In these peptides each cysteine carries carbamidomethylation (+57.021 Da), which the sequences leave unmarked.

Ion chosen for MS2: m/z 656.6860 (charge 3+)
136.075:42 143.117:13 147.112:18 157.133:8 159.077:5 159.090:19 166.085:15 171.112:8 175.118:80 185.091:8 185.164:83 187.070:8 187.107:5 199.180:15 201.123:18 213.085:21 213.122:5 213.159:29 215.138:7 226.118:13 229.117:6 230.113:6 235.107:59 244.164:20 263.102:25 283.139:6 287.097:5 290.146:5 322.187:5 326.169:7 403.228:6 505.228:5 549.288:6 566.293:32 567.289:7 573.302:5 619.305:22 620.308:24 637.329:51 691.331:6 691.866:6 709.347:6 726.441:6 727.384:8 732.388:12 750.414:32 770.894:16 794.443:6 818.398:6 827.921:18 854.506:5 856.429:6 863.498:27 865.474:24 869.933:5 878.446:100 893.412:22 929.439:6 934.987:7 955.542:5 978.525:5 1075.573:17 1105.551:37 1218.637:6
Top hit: unassigned

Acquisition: The sample was sourced from Phaeodactylum tricornutum. Experimental condition: material: cells. Proteolysis was carried out with trypsin. What were the spectra measured on? Q Exactive Plus.